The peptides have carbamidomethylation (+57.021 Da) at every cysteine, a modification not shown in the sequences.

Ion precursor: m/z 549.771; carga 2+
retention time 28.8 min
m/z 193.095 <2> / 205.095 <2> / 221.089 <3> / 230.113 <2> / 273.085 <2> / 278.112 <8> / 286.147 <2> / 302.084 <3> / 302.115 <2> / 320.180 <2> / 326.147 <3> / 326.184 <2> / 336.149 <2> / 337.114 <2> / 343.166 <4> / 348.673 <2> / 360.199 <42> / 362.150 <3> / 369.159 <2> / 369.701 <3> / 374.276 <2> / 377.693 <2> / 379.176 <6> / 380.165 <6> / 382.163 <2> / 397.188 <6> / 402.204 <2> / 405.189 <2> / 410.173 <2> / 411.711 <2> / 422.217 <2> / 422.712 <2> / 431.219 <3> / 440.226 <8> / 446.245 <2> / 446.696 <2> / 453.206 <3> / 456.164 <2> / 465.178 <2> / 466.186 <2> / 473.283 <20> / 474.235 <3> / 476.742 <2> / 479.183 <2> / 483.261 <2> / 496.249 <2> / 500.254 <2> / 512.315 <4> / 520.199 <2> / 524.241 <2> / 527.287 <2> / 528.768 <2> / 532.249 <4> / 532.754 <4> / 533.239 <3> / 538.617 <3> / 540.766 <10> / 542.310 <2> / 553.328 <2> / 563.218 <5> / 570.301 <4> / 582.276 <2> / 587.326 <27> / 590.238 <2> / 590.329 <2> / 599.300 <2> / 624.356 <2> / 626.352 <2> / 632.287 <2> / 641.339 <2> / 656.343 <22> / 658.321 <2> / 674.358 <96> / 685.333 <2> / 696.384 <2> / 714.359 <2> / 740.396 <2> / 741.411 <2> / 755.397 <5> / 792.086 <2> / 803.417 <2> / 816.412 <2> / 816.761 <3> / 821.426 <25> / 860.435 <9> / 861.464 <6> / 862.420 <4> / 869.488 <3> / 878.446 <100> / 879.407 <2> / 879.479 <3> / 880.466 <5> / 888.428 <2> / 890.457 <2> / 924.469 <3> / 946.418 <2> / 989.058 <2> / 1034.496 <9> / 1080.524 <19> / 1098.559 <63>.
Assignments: y3 (360.199), y4 (473.283), y5 (587.326), y6 (674.358), y7 (821.426), y8 (878.446), b2 (221.089), b3 (278.112), y5-NH3 (570.301), y6-H2O (656.343), y7-H2O (803.417), y8-H2O (860.435), a2 (193.095), precursor-H2O^2 (540.766), int GF (205.095)
Call: GYGFSNLGQR
ID confidence: very high, 99%
Elemental formula: C48H71N15O15 | Theoretical neutral mass: 1097.5254 Da | Share of listed intensity explained: 55% | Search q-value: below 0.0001 | Precursor neutral mass: 1097.527 Da

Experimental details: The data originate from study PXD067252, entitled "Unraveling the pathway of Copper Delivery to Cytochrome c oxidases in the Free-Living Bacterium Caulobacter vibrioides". Sample origin: Caulobacter vibrioides NA1000. Recorded for this sample: strain: NA1000; material: whole cells. The digestion used trypsin. What were the spectra measured on? timsTOF Pro.